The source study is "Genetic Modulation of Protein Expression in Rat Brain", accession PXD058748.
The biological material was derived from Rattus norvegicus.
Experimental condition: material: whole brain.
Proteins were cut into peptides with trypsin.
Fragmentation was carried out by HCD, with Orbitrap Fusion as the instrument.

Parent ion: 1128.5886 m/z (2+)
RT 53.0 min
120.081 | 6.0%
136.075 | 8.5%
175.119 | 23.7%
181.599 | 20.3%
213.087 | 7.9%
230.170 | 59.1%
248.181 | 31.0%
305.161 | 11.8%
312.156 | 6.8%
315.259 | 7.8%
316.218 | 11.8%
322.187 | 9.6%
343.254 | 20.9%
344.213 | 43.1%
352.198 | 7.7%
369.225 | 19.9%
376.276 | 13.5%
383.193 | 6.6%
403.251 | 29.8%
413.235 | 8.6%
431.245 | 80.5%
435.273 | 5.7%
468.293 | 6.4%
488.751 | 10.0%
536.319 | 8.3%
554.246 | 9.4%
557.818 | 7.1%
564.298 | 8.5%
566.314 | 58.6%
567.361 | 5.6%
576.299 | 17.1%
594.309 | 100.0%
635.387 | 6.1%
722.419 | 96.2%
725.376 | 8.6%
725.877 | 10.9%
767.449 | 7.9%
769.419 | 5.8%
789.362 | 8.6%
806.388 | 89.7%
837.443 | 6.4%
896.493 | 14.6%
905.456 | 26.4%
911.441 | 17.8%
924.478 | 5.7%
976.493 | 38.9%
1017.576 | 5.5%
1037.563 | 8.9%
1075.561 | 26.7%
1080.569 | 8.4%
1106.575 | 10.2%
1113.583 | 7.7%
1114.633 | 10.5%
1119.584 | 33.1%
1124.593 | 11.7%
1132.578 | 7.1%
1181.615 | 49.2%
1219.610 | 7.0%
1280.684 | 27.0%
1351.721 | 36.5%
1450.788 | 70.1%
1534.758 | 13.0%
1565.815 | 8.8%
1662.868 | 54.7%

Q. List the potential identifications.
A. [+229.1629]-NSYPDVAVGSLSDSVTIFR (0.99)

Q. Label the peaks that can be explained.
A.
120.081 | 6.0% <F immonium>
136.075 | 8.5% <Y immonium>
175.119 | 23.7% <y1>
181.599 | 20.3% <none>
213.087 | 7.9% <int. PD>
230.170 | 59.1% <tag ion>
248.181 | 31.0% <none>
305.161 | 11.8% <y2-NH3>
312.156 | 6.8% <int. PDV>
315.259 | 7.8% <none>
316.218 | 11.8% <a1>
322.187 | 9.6% <y2>
343.254 | 20.9% <none>
344.213 | 43.1% <b1>
352.198 | 7.7% <none>
369.225 | 19.9% <none>
376.276 | 13.5% <none>
383.193 | 6.6% <int. PDVA>
403.251 | 29.8% <a2>
413.235 | 8.6% <b2-H2O>
431.245 | 80.5% <b2>
435.273 | 5.7% <y3>
468.293 | 6.4% <none>
488.751 | 10.0% <none>
536.319 | 8.3% <y4>
554.246 | 9.4% <none>
557.818 | 7.1% <none>
564.298 | 8.5% <none>
566.314 | 58.6% <a3>
567.361 | 5.6% <none>
576.299 | 17.1% <b3-H2O>
594.309 | 100.0% <b3>
635.387 | 6.1% <y5>
722.419 | 96.2% <y6>
725.376 | 8.6% <none>
725.877 | 10.9% <none>
767.449 | 7.9% <none>
769.419 | 5.8% <none>
789.362 | 8.6% <b5-NH3>
806.388 | 89.7% <b5>
837.443 | 6.4% <y7>
896.493 | 14.6% <none>
905.456 | 26.4% <b6>
911.441 | 17.8% <none>
924.478 | 5.7% <y8>
976.493 | 38.9% <b7>
1017.576 | 5.5% <none>
1037.563 | 8.9% <y9>
1075.561 | 26.7% <b8>
1080.569 | 8.4% <none>
1106.575 | 10.2% <y10-H2O>
1113.583 | 7.7% <none>
1114.633 | 10.5% <none>
1119.584 | 33.1% <prec-H2O^2+>
1124.593 | 11.7% <y10>
1132.578 | 7.1% <b9>
1181.615 | 49.2% <y11>
1219.610 | 7.0% <b10>
1280.684 | 27.0% <y12>
1351.721 | 36.5% <y13>
1450.788 | 70.1% <y14>
1534.758 | 13.0% <b13>
1565.815 | 8.8% <y15>
1662.868 | 54.7% <y16>